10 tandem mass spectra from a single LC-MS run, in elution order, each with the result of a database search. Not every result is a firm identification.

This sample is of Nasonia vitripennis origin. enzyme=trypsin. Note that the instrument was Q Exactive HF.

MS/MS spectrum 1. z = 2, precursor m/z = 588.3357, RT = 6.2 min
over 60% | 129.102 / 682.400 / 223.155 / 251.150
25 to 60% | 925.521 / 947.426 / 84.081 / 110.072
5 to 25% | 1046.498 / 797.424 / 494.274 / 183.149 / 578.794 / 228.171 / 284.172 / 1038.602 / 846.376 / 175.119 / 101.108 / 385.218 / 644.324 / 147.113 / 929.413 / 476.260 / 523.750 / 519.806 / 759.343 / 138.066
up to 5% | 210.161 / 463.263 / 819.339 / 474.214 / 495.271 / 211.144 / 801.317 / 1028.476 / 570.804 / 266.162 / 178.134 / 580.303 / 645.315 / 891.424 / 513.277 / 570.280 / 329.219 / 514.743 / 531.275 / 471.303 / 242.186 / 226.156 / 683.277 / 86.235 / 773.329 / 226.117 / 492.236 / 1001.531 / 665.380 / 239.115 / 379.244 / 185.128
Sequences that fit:
1. HIKDPNAPKR [confident, 99%]
Chemical formula: C51H86N18O14
Mass error: -0.2 ppm
Cleavages seen: 6 of 9
Precursor neutral mass: 1174.657 Da
Fragment matches:
y6 682.400
a2 223.155
b2 251.150
y8 925.521
imm. K-NH3 84.081
imm. H 110.072
y7 797.424
b4 494.274
y9 1038.602
y1 175.119
imm. K 101.108
b4-H2O 476.260
y9^2+ 519.806
y8^2+ 463.263
y4 471.303
int IK 242.186
int PK 226.156
b3 379.244
Likely co-fragmented peptide: KVTSDMQTHK (2+), giving y1 147.113, b2 228.171, y2 284.172, b3 329.219, y3 385.218, y4 513.277, b5 531.275, y6 759.343, y7 846.376, b8 891.424, y8 947.426, b9 1028.476, y9 1046.498

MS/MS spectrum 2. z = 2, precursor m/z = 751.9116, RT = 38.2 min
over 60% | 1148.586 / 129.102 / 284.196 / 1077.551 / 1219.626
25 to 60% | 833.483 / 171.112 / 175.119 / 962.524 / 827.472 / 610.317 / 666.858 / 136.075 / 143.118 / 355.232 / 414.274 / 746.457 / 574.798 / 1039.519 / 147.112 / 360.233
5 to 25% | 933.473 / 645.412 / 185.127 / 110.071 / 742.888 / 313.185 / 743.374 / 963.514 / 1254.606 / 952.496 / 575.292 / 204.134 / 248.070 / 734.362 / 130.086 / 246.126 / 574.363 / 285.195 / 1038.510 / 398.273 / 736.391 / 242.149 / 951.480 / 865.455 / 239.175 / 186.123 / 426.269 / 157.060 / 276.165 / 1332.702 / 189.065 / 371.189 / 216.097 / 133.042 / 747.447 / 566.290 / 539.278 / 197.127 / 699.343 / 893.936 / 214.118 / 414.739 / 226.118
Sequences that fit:
1. GILAADESTATIGKR [confident, 99%]
Chemical formula: C63H111N19O23
Mass error: -0.9 ppm
Cleavages seen: 10 of 14
Precursor neutral mass: 1501.809 Da
Fragment matches:
y11 1148.586
b3 284.196
y10 1077.551
y12 1219.626
y8 833.483
b2 171.112
y1 175.119
y9 962.524
y12^2+ 610.317
y13^2+ 666.858
a2 143.118
b4 355.232
y7 746.457
y11^2+ 574.798
y3 360.233
int LA 185.127
y5 574.363
a5 398.273
int GK 186.123
b5 426.269
y13 1332.702
int LAAD 371.189
y11-NH3^2+ 566.290
y10^2+ 539.278

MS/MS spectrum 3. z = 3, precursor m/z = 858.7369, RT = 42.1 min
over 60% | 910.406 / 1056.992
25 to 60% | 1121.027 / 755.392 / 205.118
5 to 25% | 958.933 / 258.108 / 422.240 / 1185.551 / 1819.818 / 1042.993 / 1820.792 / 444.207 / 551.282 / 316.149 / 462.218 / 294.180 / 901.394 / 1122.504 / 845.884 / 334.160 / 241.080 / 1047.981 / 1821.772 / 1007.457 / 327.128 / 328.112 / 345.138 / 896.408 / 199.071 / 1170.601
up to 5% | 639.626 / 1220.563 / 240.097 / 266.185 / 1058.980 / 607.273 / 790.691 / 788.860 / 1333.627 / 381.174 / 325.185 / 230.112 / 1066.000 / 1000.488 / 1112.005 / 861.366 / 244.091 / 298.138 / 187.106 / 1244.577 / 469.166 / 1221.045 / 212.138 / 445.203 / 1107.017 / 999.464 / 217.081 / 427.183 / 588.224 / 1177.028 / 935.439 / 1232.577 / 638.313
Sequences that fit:
1. GGEGGETGSKVERPEGYEPPVQESV [probable, 90%]
Chemical formula: C108H168N30O43
Mass error: +0.3 ppm
Cleavages seen: 10 of 24
Precursor neutral mass: 2573.189 Da
Fragment matches:
b18^2+ 910.406
b21^2+ 1056.992
b22^2+ 1121.027
y7 755.392
y2 205.118
b19^2+ 958.933
int QE 258.108
int PPVQ 422.240
b23^2+ 1185.551
b18 1819.818
y4-H2O 444.207
int PPVQE 551.282
y3-H2O 316.149
y4 462.218
int PPV 294.180
b18-H2O^2+ 901.394
b17^2+ 845.884
y3 334.160
b21-H2O^2+ 1047.981
b20^2+ 1007.457
int QES-H2O 327.128
int QES 345.138
int ES-H2O 199.071
int QE-H2O 240.097
int PVQ 325.185
int QE-CO 230.112
b3 244.091
y2-H2O 187.106
b13 1244.577
b6-H2O 469.166
int ES 217.081
b7 588.224
b23-NH3^2+ 1177.028
int PPVQES 638.313

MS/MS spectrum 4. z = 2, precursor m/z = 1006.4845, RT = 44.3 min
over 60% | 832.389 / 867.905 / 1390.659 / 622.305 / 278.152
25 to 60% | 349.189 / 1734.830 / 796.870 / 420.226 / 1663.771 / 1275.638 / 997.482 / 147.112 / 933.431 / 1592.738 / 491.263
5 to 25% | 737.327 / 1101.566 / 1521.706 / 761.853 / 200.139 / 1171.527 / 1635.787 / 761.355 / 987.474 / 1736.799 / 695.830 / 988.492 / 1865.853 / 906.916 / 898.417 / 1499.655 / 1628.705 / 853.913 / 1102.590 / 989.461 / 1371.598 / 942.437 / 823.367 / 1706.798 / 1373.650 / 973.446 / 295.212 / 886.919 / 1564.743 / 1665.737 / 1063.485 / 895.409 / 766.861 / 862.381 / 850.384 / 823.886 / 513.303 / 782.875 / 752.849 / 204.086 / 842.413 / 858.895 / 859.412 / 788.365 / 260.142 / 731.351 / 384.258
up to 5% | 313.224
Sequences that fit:
1. AKLAEQAERYDDMAAAMK [confident, 99%]
Chemical formula: C84H138N24O29S2
Mass error: +2.1 ppm
Cleavages seen: 13 of 17
Precursor neutral mass: 2010.954 Da
Fragment matches:
b15^2+ 832.389
b16^2+ 867.905
b12 1390.659
y6 622.305
y2 278.152
y3 349.189
b16 1734.830
b14^2+ 796.870
y4 420.226
b15 1663.771
b11 1275.638
prec-H2O^2+ 997.482
y1 147.112
b17^2+ 933.431
b14 1592.738
y5 491.263
y7 737.327
b13 1521.706
b13^2+ isotope 761.853
b2 200.139
y10 1171.527
a15 1635.787
b13^2+ 761.355
b12^2+ 695.830
b17 1865.853
y16^2+ 906.916
y13 1499.655
y14 1628.705
y12 1371.598
b12-NH3 1373.650
b3-H2O 295.212
a14 1564.743
y15^2+ 850.384
b15-NH3^2+ 823.886
b5 513.303
b13-NH3^2+ 752.849
b16-H2O^2+ 858.895
b14-NH3^2+ 788.365
y2-H2O 260.142
b4 384.258
b3 313.224

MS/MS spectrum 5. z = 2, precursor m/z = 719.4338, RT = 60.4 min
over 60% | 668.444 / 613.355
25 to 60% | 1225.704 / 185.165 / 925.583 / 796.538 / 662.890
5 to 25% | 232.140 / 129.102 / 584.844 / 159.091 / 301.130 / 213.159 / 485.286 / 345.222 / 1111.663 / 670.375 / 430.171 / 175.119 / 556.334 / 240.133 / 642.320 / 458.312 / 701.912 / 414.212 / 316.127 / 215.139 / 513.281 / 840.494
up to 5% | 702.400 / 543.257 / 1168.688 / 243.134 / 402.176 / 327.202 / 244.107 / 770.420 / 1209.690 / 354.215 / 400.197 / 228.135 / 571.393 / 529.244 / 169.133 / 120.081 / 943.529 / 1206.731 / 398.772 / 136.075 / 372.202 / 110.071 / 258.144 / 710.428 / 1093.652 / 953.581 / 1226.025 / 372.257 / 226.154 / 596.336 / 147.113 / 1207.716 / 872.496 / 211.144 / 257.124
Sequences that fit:
1. LVGGWEKPIIIGR [confident, 99%]
Chemical formula: C68H112N18O16
Mass error: +1.9 ppm
Cleavages seen: 12 of 12
Precursor neutral mass: 1436.853 Da
Fragment matches:
y6 668.444
y11^2+ 613.355
y11 1225.704
a2 185.165
y8 925.583
y7 796.538
y12^2+ 662.890
y2 232.140
y10^2+ 584.844
imm. W 159.091
int GGW 301.130
b2 213.159
a5 485.286
y3 345.222
y9 1111.663
int GGWE 430.171
y1 175.119
y9^2+ 556.334
int EK-H2O 240.133
b6 642.320
y4 458.312
int WE 316.127
b5 513.281
y10 1168.688
b4 327.202
int GW 244.107
b7 770.420
int VGGW 400.197
y5 571.393
b11 1206.731
y7^2+ 398.772
int EK 258.144
prec-H2O^2+ 710.428
int KP 226.154
int PI 211.144

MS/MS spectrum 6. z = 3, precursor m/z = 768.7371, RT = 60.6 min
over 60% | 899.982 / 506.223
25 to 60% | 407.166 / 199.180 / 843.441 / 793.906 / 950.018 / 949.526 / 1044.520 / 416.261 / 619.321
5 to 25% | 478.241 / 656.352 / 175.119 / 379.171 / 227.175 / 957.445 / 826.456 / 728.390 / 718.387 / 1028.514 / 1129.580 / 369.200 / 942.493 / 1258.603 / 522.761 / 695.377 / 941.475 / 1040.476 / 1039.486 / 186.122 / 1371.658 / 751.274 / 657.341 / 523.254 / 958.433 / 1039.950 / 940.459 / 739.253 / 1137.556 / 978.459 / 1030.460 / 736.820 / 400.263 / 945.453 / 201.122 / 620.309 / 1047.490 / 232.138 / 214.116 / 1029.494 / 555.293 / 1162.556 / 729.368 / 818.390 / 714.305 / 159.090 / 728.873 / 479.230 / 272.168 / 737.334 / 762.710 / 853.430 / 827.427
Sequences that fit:
1. (-17.03)-QSAHVIVMAATNRPNSIDGALR [probable, 90%]
Chemical formula: C97H162N32O31S
Mass error: +3.9 ppm
Cleavages seen: 9 of 21
Precursor neutral mass: 2303.189 Da
Fragment matches:
y17^2+ 899.982
b4 407.166
y16^2+ 843.441
y15^2+ 793.906
y18^2+ 949.526
y4 416.261
b6 619.321
y1 175.119
a4 379.171
y14^2+ 728.390
b7 718.387
y9 942.493
y12^2+ 657.341
y8-H2O 827.427

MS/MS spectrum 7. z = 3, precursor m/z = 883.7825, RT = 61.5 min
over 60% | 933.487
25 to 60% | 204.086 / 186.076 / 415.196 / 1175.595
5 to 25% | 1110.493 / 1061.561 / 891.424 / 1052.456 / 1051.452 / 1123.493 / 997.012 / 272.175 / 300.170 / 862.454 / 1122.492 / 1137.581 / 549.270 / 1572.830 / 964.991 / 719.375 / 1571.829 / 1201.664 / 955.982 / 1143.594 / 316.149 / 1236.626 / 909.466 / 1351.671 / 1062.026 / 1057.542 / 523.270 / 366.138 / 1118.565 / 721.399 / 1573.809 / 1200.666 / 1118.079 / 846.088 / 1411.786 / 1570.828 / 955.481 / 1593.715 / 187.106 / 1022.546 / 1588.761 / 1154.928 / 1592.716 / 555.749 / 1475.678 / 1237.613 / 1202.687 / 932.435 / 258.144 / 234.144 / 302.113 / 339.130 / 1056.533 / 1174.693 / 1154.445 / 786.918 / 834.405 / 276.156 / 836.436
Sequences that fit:
1. IWDLEGKEM(+15.99)VEELKPDVVSTTSK [probable, 90%]
Chemical formula: C116H189N27O41S
Mass error: +0.1 ppm
Cleavages seen: 11 of 22
Precursor neutral mass: 2648.326 Da
Fragment matches:
y9 933.487
b3 415.196
y21^2+ 1175.595
y18^2+ 997.012
a2 272.175
b2 300.170
prec-CH4SO^3+ 862.454
b16-H2O^2+ 955.982
y21-CH4SO^2+ 1143.594
y5 523.270
y7 721.399
y20^2+ 1118.079
y22^3+ 846.088
b13 1588.761
b12 1475.678
y2 234.144
y8 836.436
Likely co-fragmented peptide: SVEVDVDLGYADDKLK (2+), giving b2 187.106, b3 316.149, y8 909.466, y9 1022.546, y10 1137.581, y12 1351.671

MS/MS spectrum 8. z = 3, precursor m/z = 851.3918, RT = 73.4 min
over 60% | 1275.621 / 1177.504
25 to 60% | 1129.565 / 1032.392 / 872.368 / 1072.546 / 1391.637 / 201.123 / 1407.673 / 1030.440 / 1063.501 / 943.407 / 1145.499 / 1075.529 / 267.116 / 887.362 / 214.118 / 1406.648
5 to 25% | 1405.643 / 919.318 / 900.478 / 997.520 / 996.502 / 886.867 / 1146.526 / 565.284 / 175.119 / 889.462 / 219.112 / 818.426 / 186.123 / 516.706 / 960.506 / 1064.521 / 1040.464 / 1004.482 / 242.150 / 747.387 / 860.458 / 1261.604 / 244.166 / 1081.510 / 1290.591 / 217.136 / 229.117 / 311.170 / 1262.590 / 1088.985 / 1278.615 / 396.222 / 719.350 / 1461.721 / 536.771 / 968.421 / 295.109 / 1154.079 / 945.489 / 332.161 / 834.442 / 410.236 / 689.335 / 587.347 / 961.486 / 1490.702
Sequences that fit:
1. DM(+15.99)HGDSPYLIMFGPDIC(+57.02)GPGTKK [probable, 90%]
Chemical formula: C111H170N28O35S3
Mass error: -0.4 ppm
Cleavages seen: 8 of 22
Precursor neutral mass: 2551.154 Da
Fragment matches:
y11 1129.565
b9 1032.392
y10 1072.546
y13 1407.673
b10 1145.499
b8 919.318
y11^2+ 565.284
b9^2+ 516.706
y7 747.387
y8 860.458
y10^2+ 536.771
y6 587.347

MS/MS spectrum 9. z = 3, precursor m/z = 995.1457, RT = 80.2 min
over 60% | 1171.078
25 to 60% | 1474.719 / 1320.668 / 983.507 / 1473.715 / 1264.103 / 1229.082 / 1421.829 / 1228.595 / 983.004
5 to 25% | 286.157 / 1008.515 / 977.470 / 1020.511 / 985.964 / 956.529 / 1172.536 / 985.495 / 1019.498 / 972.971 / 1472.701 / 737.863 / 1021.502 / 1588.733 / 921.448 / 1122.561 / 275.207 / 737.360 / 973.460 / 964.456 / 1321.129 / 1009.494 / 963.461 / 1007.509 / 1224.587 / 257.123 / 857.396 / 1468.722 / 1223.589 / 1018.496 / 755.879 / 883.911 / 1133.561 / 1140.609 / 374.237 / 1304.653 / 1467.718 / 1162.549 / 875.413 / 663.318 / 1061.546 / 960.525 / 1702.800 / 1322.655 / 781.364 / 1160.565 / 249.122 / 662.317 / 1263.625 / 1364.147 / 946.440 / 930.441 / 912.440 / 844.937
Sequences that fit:
1. AGQSLADPEQYENLFPGYRESLEIEK [possible, 60%]
Precursor neutral mass: 2982.415 Da
Fragment matches:
y19^2+ 1171.078
y11 1320.668
y21^2+ 1264.103
y20^2+ 1228.595
y16-NH3^2+ 985.495
y18^2+ 1122.561
b22-H2O^2+ 1224.587
b3 257.123
y19-NH3^2+ 1162.549
y23^2+ 1364.147

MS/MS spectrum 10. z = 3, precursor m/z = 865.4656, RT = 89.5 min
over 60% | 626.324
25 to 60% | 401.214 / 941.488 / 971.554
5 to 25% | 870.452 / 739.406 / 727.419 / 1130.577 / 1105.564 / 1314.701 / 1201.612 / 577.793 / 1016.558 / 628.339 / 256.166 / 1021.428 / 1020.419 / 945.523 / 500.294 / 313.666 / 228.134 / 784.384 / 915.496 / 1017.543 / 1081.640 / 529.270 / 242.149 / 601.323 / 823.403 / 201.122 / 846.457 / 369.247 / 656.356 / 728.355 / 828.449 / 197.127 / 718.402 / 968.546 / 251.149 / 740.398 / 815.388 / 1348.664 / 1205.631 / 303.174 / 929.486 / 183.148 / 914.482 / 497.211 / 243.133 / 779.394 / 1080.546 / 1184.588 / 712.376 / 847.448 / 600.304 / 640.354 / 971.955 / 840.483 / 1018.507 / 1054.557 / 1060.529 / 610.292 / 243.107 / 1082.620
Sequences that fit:
1. AALIMQVLQLSDEQIAMLPPEQR [probable, 90%]
Chemical formula: C113H192N30O35S2
Mass error: +5.5 ppm
Cleavages seen: 14 of 22
Precursor neutral mass: 2593.375 Da
Fragment matches:
y5 626.324
y8 941.488
y7 870.452
y6 739.406
b7 727.419
b6 628.339
b3 256.166
b5 500.294
y5^2+ 313.666
b10 1081.640
y4 529.270
b4 369.247
b9 968.546
y2 303.174
y9 1054.557